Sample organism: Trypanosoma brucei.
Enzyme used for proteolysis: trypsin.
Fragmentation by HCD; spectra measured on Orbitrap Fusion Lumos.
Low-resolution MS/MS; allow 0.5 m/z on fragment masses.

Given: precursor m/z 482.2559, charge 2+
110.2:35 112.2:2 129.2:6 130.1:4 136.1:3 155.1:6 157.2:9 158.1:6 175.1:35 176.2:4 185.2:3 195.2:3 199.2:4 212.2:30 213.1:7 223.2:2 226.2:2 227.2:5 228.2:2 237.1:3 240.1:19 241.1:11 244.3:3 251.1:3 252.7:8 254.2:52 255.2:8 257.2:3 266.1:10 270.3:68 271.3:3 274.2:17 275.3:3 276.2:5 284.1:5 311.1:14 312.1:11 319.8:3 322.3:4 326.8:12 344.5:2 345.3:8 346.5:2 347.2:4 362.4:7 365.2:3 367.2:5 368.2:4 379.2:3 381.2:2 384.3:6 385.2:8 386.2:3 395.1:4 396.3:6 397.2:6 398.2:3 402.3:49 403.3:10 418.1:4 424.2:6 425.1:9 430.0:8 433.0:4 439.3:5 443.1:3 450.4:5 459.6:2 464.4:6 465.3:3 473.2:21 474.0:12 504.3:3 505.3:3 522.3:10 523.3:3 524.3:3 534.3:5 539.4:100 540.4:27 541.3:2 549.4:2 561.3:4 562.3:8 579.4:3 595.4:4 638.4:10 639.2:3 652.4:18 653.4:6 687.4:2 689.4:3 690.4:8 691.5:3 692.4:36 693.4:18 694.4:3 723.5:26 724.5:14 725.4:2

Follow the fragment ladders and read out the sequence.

The precursor at m/z 482.2559, charge 2+, has a neutral mass of 962.497 Da.

y ions in order from the C-terminus, measured from water plus a proton (19.018):
y1 175.1: +156.1 = R
y2 274.2: +99.1 = V
y3 402.3: +128.1 = K/Q
y4 539.4: +137.1 = H
y5 652.4: +113.0 = L/I
y6 723.5: +71.1 = A
From the last y ion to the whole peptide (MH+): 240.0 = a gap (residues unknown)

b series read N-terminus first; origin at a proton (1.007):
b(n) 112.2: +111.2 = a gap (residues unknown)
b(n) 241.1: +128.9 = E
b(n) 312.1: +71.0 = A
b(n) 562.3: +250.2 = a gap, perhaps H + L/I, or S + Y
b(n) 690.4: +128.1 = K/Q
Delta (MH+ - H2O - last b): 255.1 = a gap, perhaps R + V

The steps fix {111.2}EALH(K/Q)VR, where a mass stands for residues that they leave open. Mass does not tell L from I, so L stands for either.

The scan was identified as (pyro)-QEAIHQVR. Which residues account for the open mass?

111.2 Da is (pyro)-Q, whose residues add up to 111.032.
Whole peptide: calculated 962.493 Da, measured 962.497.

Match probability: 99%
Explained peaks:
y1: 175.1
y2: 274.2
y3: 402.3
y4: 539.4
y4²⁺: 270.3
y5: 652.4
y5²⁺: 326.8
y6: 723.5
b1: 112.2
b2: 241.1
b3: 312.1
b5: 562.3
b6: 690.4
y1-H2O: 157.2
y2-NH3: 257.2
y3-H2O: 384.3
y3-NH3: 385.2
y4-NH3: 522.3
b2-H2O: 223.2
a3: 284.1
parent-H2O²⁺: 473.2
immonium H: 110.2
y3 isotope: 403.3
y4-NH3 isotope: 523.3
y4 isotope: 540.4
y5 isotope: 653.4
b6 isotope: 691.5
y6 isotope: 724.5